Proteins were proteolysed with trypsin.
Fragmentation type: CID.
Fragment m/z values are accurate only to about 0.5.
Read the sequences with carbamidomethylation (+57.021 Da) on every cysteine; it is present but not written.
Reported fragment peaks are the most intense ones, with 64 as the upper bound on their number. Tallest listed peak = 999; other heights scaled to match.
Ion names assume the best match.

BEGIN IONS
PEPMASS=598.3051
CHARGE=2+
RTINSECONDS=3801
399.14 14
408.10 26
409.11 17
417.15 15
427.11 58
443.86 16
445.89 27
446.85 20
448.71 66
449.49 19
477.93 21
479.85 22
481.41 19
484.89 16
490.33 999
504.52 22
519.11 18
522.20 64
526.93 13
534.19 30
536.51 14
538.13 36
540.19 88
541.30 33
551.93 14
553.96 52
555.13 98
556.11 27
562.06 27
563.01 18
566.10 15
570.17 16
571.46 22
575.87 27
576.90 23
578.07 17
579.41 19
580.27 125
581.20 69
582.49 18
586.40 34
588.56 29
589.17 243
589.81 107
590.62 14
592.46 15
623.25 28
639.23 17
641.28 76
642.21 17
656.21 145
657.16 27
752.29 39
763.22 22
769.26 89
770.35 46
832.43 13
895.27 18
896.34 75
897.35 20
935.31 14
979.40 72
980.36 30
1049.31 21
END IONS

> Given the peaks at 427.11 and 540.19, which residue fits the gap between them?
The distance between the peaks is 113.08, which fits the residue mass of leucine or isoleucine (L/I), 113.08.

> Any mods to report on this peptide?
Yes, it is modified: oxidation on M8.

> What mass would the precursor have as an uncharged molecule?
First m/z − 1.00728, then × 2: 1194.596 Da.

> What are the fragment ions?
[(408.10, "y3 +M(+15.99)NK"), (555.13, "y4 +F"), (656.21, "y5 +T"), (769.26, "y6 +L"), (979.40, "y8 +PI"), (490.33, "y8 2+"), (427.11, "b4"), (540.19, "b5 +L"), (641.28, "b6 +T"), (1049.31, "b9 +FM(+15.99)N"), (538.13, "y4-NH3"), (752.29, "y6-NH3"), (522.20, "b5-H2O"), (623.25, "b6-H2O"), (589.17, "precursor-H2O 2+"), (541.30, "b5 13C"), (556.11, "y4 13C"), (642.21, "b6 13C"), (657.16, "y5 13C"), (980.36, "y8 13C")]

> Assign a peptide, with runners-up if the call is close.
1) DTPILTFM(+15.99)NK (99%)

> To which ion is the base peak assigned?
At m/z 490.33: y8 2+, corresponding to the last 8 residues (PILTFMNK), charge 2+.